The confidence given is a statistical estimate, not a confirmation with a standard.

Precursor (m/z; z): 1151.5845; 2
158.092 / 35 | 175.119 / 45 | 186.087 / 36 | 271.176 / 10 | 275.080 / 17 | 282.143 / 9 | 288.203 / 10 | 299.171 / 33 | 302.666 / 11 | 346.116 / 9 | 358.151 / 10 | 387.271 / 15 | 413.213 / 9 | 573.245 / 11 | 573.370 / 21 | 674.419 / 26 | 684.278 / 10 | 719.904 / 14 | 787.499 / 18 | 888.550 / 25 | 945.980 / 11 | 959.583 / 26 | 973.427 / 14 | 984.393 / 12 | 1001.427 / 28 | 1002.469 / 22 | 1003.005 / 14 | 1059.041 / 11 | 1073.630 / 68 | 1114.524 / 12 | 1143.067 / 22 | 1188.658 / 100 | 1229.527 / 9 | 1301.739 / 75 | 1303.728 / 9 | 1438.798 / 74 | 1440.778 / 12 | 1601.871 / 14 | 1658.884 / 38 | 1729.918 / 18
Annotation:
* 175.119 = y1
* 288.203 = y2
* 387.271 = y3
* 573.370 = y5
* 674.419 = y6
* 787.499 = y7
* 888.550 = y8
* 959.583 = y9
* 1073.630 = y10
* 1188.658 = y11
* 1301.739 = y12
* 1438.798 = y13
* 719.904 = y13²⁺
* 1601.871 = y14
* 1658.884 = y15
* 1729.918 = y16
* 1059.041 = y19²⁺
* 186.087 = b2
* 299.171 = b3
* 413.213 = b4
* 573.245 = b5
* 1001.427 = b9
* 1229.527 = b11
* 282.143 = b3-NH3
* 684.278 = b7-NH3
* 984.393 = b9-NH3
* 158.092 = a2
* 271.176 = a3
* 973.427 = a9
* 1143.067 = prec-NH3²⁺
* 275.080 = int. NC(+57.02)
* 346.116 = int. NC(+57.02)A
* 358.151 = int. GYH
Assignment: NALNC(+57.02)AGYHIDNATLTSVVLR 0.99
Calculated monoisotopic mass: 2301.1536 Da
Precursor mass error: +0.4 ppm
Matched intensity: 91%
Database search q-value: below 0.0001
Protein: Calpain A (EmuJ_000911200, A0A068Y9K5)
Location: 757-777
Taxon: Echinococcus multilocularis
Precursor neutral mass: 2301.154 Da

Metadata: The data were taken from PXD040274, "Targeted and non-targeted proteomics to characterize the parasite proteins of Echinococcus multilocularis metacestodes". Origin (species): Echinococcus multilocularis. Sample details: material: metacestode vesicle tissue; method: nanoLC C18, Q Exactive, data-dependent label-free. Protein cleavage by trypsin. Fragmentation | HCD.